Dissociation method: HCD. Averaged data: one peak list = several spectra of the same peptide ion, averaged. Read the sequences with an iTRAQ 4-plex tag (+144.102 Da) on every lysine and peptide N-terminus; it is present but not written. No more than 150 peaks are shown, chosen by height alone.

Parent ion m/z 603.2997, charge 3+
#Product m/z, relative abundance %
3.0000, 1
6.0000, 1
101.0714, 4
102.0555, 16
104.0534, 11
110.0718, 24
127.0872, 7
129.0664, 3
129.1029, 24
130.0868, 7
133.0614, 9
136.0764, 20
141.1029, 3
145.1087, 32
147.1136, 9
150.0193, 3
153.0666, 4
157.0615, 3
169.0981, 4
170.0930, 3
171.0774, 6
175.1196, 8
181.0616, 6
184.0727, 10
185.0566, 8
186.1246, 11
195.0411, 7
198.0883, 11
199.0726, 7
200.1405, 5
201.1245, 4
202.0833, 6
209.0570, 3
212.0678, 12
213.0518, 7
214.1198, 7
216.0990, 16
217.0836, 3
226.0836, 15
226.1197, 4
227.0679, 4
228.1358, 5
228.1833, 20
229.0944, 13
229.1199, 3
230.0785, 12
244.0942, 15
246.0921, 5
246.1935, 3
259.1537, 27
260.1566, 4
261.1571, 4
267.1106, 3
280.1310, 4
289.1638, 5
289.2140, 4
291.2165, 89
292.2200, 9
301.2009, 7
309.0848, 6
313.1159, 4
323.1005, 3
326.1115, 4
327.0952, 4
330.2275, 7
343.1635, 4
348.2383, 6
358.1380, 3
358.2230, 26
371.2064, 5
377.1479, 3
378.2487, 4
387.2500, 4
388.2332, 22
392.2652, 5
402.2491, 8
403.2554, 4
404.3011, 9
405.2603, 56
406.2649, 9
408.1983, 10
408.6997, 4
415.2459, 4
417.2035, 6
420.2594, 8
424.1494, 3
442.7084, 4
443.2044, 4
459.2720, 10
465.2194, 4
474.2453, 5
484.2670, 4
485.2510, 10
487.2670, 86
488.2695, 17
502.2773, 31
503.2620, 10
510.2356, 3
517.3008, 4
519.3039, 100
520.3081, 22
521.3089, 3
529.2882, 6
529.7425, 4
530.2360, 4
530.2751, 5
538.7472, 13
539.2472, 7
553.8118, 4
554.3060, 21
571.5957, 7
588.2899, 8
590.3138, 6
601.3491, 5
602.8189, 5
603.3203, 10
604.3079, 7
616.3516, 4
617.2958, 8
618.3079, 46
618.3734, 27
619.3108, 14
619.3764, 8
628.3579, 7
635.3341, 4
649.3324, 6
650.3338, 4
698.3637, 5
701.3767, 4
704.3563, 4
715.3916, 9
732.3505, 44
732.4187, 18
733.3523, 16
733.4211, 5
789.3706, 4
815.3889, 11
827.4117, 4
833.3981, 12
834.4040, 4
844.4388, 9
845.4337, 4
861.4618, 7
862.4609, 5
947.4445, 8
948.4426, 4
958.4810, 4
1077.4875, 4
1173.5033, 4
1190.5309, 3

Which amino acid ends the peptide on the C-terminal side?
Lysine, i.e. K.

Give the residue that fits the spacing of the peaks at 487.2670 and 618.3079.
Difference 131.0409, in line with methionine (M) (residue mass 131.0405).

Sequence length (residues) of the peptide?
Residues: 13.

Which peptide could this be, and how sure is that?
NVEMNTNENVNNK (prob. 0.99)

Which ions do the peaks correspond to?
102.0555 (imm. E) | 104.0534 (imm. M) | 145.1087 (intact tag) | 186.1246 (int(NV-CO)) | 198.0883 (int(NT-H2O)) | 201.1245 (int(VE-CO)) | 214.1198 (int(NV)) | 216.0990 (int(NT)) | 226.0836 (int(NE-H2O)) | 229.0944 (int(NN)) | 229.1199 (int(VE)) | 244.0942 (int(NE)) | 246.0921 (int(MN)) | 259.1537 (b1) | 260.1566 (b1 isotope) | 291.2165 (y1) | 292.2200 (y1 isotope) | 330.2275 (a2) | 343.1635 (int(ENV)) | 358.1380 (int(NEN)) | 358.2230 (b2) | 387.2500 (y2-H2O) | 388.2332 (y2-NH3) | 405.2603 (y2) | 406.2649 (y2 isotope) | 459.2720 (a3) | 487.2670 (b3) | 488.2695 (b3 isotope) | 502.2773 (y3-NH3) | 519.3039 (y3) | 520.3081 (y3 isotope) | 521.3089 (y3 2nd isotope) | 590.3138 (a4) | 601.3491 (y4-NH3) | 618.3079 (b4) | 618.3734 (y4) | 619.3108 (b4 isotope) | 619.3764 (y4 isotope) | 704.3563 (a5) | 715.3916 (y5-NH3) | 732.3505 (b5) | 732.4187 (y5) | 733.3523 (b5 isotope) | 733.4211 (y5 isotope) | 815.3889 (b6-H2O) | 833.3981 (b6) | 834.4040 (b6 isotope) | 844.4388 (y6-NH3) | 845.4337 (y6-NH3 isotope) | 861.4618 (y6) | 862.4609 (y6 isotope) | 947.4445 (b7) | 948.4426 (b7 isotope) | 958.4810 (y7-NH3) | 1173.5033 (b9-NH3) | 1190.5309 (b9)

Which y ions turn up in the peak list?
y1, y2, y3, y4, y5 and y6.

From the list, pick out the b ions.
b1, b2, b3, b4, b5, b6, b7 and b9.